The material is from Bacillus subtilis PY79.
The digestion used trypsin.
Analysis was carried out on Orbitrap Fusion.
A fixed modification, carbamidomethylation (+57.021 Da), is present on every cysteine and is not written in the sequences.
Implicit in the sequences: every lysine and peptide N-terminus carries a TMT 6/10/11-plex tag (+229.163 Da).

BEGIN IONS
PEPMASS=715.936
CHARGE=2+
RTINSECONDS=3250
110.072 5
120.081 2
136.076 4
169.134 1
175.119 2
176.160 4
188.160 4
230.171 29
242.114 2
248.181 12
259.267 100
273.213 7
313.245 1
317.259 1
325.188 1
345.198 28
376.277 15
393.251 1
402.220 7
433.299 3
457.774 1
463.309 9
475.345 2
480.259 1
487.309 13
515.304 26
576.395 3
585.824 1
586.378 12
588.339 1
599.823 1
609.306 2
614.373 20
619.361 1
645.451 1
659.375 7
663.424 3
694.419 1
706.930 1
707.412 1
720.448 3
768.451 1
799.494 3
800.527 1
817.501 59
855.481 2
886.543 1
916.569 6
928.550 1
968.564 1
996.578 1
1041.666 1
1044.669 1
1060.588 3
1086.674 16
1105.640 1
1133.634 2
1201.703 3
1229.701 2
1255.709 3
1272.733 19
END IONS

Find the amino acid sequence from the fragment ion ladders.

Taking the precursor at m/z 715.936 with its charge of 2+, we get a neutral mass of 1429.857 Da.

Stepping through the y ions from the C-terminus, beginning from water plus a proton (19.018):
y1 376.277: +357.259 = K(+229.16)
y2 463.309: +87.032 = S
y3 576.395: +113.086 = L/I
y4 663.424: +87.029 = S
y5 720.448: +57.024 = G
y6 817.501: +97.053 = P
y7 916.569: +99.068 = V
y9 1086.674: +170.105 = a mass that would fit A + V, or G + L/I
From the last y ion to the intact peptide (MH+): 344.19 = D with the terminal +229.16

Reading the b ions from the N-terminus, with a proton (1.007) as the start:
b1 345.198: +344.191 = D with the terminal +229.16
b2 402.220: +57.022 = G
b3 515.304: +113.084 = L/I
b4 614.373: +99.069 = V
b6 768.451: +154.078 = a mass that would fit G + P
b7 855.481: +87.030 = S
b8 968.564: +113.083 = L/I
The gap from the last b ion to the whole peptide (MH+, less water) is 444.29, which corresponds to a mass that would fit K(+229.16) + S

Matched to DGLVPGSLSK, 1429.855 Da calc. The mass differences alone cannot distinguish L from I.

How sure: firm, 99%
Annotated peaks: 817.501 = y6+ | 230.171 = cleaved tag | 345.198 = b1+ | 515.304 = b3+ | 614.373 = b4+ | 1086.674 = y9+ | 376.277 = y1+ | 487.309 = a3+ | 586.378 = a4+ | 463.309 = y2+ | 402.220 = b2+ | 916.569 = y7+ | 576.395 = y3+ | 720.448 = y5+ | 663.424 = y4+ | 799.494 = y6-H2O+ | 855.481 = b7+ | 242.114 = internal-PGS | 706.930 = p-H2O++ | 768.451 = b6+ | 968.564 = b8+